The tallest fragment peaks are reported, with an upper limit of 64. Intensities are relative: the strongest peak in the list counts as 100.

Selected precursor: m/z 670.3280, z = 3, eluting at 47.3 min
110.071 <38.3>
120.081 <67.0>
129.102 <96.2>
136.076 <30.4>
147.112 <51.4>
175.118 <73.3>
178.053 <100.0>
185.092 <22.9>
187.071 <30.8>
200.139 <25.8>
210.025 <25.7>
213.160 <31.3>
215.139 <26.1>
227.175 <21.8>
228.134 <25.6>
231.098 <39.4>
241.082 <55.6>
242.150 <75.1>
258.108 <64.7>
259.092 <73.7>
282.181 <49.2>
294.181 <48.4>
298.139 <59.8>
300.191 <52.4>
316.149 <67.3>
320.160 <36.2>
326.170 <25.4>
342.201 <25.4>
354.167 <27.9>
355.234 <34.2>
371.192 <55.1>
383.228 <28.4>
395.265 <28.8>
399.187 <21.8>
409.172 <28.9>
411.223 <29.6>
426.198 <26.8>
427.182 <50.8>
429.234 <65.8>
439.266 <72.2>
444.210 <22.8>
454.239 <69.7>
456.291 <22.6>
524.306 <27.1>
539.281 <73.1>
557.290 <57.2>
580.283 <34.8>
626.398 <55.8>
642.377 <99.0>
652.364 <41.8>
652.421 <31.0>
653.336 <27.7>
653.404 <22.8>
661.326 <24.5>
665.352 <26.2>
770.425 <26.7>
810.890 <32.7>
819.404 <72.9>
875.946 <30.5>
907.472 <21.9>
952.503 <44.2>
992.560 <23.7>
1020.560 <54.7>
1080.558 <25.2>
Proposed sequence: EEIGEENKQSSLEEIFK
Conf.: probable, 90%
Modified residues: none | Formula: C86H137N21O34 | Theoretical neutral mass: 2007.9637 Da | Intensity explained: 26% | Protein: Seed biotin-containing protein SBP65 (GLYMA_06G283900, A0A0R0JWF4) | Observed mass: 2007.962 Da | Order not shown by the fragments: G4-K8, S10-L12, E13-I15
Fragment annotation: 147.11 (y1) | 294.18 (y2) | 665.35 (y5) | 952.50 (y8) | 1080.56 (y9) | 819.40 (y14²⁺) | 875.95 (y15²⁺) | 259.09 (b2) | 129.10 (y1-H2O) | 653.34 (y11-NH3²⁺) | 810.89 (y14-NH3²⁺) | 241.08 (b2-H2O) | 354.17 (b3-H2O) | 231.10 (a2) | 120.08 (immonium F)

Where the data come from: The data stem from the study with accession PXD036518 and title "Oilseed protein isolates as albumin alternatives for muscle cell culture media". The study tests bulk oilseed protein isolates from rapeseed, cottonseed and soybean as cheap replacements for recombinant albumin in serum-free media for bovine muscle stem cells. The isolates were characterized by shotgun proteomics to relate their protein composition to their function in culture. Conditions of this sample: organism: Glycine max; material: soybean protein isolate; extract: alkaline extraction, acid precipitation, soluble at pH 7.2, ultrafiltration 3 kDa. The peptides result from digestion with trypsin. Mass spectrometer: Orbitrap Exploris 480. Fragmentation method: HCD.